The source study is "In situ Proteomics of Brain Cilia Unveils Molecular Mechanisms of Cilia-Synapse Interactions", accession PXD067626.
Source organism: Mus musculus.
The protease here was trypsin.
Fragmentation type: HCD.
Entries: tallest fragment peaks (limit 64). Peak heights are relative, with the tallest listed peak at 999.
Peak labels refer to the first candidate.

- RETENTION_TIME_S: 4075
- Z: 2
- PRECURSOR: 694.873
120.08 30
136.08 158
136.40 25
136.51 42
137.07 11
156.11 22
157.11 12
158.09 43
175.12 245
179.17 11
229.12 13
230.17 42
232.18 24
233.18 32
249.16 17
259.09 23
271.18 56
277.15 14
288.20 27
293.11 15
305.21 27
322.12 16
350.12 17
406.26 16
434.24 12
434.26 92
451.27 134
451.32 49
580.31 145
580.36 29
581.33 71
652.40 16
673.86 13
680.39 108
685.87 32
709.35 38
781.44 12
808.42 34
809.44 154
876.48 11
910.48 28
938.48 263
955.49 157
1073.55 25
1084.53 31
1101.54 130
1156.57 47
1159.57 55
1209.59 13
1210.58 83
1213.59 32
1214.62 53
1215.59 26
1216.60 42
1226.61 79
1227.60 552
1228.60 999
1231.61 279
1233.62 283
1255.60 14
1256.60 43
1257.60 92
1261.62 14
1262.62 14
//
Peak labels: 175.12 -> y1 +R, 288.20 -> y2 +L, 451.27 -> y3 +Y, 580.31 -> y4 +E, 709.35 -> y5 +E, 808.42 -> y6 +V, 955.49 -> y7 +F, 434.26 -> b1 +(tmtpro)-E, 581.33 -> b2 +F, 680.39 -> b3 +V, 809.44 -> b4 +E, 938.48 -> b5 +E, 1101.54 -> b6 +Y, 1214.62 -> b7 +L, 157.11 -> y1-H2O, 158.09 -> y1-NH3, 271.18 -> y2-NH3, 434.24 -> y3-NH3, 406.26 -> a1, 652.40 -> a3, 781.44 -> a4, 910.48 -> a5, 1073.55 -> a6, 685.87 -> parent-H2O²⁺, 120.08 -> imm(F), 136.08 -> imm(Y), 305.21 -> intact tag
Top hit: (tmtpro)-EFVEEYLR [99%]
Elemental formula: C58[13C]7H98N12[15N]2O19
Bonds covered: 7 of 7
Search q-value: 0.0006
Protein match: Inositol 1,4,5-trisphosphate-gated calcium channel ITPR1 (Itpr1, P11881)
Residues: 838-845
Organism: Mus musculus